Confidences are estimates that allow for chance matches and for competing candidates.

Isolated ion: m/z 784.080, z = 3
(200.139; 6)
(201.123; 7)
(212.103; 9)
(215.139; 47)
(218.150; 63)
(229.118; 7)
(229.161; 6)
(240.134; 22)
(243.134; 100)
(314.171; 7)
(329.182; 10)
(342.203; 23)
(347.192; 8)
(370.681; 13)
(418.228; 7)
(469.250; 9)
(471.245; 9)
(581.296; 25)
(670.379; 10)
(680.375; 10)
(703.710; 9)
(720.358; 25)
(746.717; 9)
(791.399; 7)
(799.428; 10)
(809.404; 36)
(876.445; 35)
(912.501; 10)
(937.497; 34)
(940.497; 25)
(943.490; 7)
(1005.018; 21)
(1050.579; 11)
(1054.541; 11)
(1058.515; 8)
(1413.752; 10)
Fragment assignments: {"200.139": "y2-H2O", "201.123": "y2-NH3", "215.139": "a2", "218.150": "y2", "229.118": "internal EV", "243.134": "b2", "314.171": "internal AEI", "329.182": "y3-H2O", "342.203": "b3", "347.192": "y3", "418.228": "y4", "469.250": "y8 2+", "471.245": "b4", "581.296": "y5", "670.379": "b6", "791.399": "y7-H2O", "799.428": "b7", "809.404": "y7", "876.445": "y15 2+", "912.501": "b8", "937.497": "y8", "940.497": "y16 2+", "1005.018": "y17 2+", "1050.579": "y9", "1054.541": "y18 2+", "1058.515": "b18-NH3 2+", "1413.752": "b12"}
Peptide: LEVEKAEIMEQIKEVYAEAK (0.99)
PTMs: none | Chemical formula: C104H172N24O35S | Monoisotopic mass: 2349.2138 Da | Cleavages seen: 14 of 19 | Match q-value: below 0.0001

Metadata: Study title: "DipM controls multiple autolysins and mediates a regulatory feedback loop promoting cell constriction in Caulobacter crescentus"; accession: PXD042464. Sample from Caulobacter vibrioides. The sample: strain: NA1000 derivative; material: cells; extract: anti-FLAG co-immunoprecipitation after formaldehyde crosslinking. Digestion of the proteins employed trypsin. Run on Q Exactive Plus, fragmented with HCD.